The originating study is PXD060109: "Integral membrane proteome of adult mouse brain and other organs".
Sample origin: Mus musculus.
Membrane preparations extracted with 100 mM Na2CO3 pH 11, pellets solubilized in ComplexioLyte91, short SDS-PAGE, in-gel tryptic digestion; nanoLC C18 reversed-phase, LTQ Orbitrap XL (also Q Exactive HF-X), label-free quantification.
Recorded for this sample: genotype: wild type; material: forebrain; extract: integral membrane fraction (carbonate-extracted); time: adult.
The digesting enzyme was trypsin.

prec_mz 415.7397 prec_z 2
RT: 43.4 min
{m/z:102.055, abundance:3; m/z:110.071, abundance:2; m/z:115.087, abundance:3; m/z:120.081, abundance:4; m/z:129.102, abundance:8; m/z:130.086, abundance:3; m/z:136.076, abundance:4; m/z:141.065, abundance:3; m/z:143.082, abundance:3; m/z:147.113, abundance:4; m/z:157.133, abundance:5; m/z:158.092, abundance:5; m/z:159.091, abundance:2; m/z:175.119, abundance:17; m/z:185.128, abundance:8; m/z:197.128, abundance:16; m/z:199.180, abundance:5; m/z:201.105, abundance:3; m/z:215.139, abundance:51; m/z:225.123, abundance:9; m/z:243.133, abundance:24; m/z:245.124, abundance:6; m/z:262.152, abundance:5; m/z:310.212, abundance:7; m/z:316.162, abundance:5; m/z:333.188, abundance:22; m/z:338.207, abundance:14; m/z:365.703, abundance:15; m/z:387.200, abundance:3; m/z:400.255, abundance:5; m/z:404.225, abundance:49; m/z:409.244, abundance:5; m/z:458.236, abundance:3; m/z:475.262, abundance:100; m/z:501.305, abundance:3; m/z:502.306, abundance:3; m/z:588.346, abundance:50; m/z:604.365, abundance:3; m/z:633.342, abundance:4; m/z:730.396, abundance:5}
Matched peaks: 175.119 y1 +R, 262.152 y2 +S, 333.188 y3 +A, 404.225 y4 +A, 475.262 y5 +A, 588.346 y6 +I, 243.133 b2 +EL, 158.092 y1-17, 245.124 y2-17, 316.162 y3-17, 387.200 y4-17, 458.236 y5-17, 225.123 b2-18, 338.207 b3-18, 409.244 b4-18, 102.055 a1, 215.139 a2, 115.087 internal AA-28, 143.082 internal AA, 157.133 internal IA-28, 185.128 internal IA
Putative peptide: ELIAAASR
Confidence in the match: very strong
Formula: C35H63N11O12; Calculated mass: 829.4658 Da; Share of listed intensity explained: 80%